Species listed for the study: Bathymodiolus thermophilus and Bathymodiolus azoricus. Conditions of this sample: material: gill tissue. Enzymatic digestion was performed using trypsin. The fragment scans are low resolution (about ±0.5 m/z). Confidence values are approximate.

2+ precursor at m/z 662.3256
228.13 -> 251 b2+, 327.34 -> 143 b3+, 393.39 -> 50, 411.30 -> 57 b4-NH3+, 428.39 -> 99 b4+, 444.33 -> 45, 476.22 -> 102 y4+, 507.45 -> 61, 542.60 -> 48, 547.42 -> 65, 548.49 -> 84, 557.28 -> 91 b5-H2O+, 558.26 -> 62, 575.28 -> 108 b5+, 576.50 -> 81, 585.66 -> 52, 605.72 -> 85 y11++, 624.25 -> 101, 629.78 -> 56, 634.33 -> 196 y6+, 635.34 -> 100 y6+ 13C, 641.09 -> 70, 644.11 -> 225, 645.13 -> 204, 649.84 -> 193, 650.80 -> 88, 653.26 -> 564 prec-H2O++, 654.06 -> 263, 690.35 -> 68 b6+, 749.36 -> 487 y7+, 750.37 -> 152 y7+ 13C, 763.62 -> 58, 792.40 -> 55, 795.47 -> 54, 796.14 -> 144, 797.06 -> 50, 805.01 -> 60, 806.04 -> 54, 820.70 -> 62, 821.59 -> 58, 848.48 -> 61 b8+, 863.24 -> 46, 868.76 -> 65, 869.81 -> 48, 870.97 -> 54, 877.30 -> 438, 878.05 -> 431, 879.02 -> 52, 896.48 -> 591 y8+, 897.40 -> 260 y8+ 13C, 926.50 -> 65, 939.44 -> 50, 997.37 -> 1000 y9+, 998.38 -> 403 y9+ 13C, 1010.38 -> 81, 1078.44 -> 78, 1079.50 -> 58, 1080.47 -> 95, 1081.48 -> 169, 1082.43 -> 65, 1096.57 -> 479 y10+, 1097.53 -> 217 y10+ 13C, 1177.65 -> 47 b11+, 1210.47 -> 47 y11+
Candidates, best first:
* INVTFDSADDVK, high
Mods: none
Formula: C57H90N14O22
Share of listed intensity explained: 58%
Cleavages seen: 8 of 11
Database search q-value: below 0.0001